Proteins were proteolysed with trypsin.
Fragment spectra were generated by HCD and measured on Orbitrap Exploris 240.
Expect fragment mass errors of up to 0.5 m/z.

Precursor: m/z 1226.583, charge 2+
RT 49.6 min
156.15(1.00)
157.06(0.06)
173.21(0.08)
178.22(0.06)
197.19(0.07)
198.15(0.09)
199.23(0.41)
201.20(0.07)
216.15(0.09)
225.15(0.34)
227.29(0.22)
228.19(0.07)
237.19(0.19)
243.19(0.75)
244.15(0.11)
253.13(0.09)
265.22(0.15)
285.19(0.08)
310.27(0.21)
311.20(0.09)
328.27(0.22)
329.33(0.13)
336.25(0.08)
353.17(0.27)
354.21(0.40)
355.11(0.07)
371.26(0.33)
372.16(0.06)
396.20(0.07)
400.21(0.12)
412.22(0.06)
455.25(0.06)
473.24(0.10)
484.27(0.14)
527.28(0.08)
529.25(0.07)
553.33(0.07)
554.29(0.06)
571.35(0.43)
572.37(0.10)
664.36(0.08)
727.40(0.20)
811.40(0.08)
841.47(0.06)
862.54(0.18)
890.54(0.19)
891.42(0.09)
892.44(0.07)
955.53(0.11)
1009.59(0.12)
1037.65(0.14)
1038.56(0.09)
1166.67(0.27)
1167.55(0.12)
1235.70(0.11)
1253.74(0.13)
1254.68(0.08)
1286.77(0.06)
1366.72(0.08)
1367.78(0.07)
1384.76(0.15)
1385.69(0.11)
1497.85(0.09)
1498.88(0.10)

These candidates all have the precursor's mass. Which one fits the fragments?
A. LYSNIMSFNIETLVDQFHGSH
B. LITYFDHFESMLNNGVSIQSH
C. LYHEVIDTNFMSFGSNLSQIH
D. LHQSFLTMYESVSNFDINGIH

Answer: B

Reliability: secure
Peak annotations:
y1: 156.15
a2: 199.23
y2-H2O: 225.15
b2: 227.29
y2: 243.19
b3-H2O: 310.27
b3: 328.27
y3-H2O: 353.17
y3-NH3: 354.21
y3-NH3 isotope: 355.11
y3: 371.26
y3 isotope: 372.16
b4-H2O: 473.24
y4: 484.27
y5-H2O: 553.33
y5: 571.35
y5 isotope: 572.37
y7: 727.40
y8: 841.47
a7: 862.54
b7: 890.54
b7 isotope: 891.42
y9: 955.53
a8: 1009.59
b8: 1037.65
b8 isotope: 1038.56
b9: 1166.67
b9 isotope: 1167.55
b10-H2O: 1235.70
b10: 1253.74
b10 isotope: 1254.68
y12: 1286.77
b11-H2O: 1366.72
b11-H2O isotope: 1367.78
b11: 1384.76
b11 isotope: 1385.69
b12: 1497.85
b12 isotope: 1498.88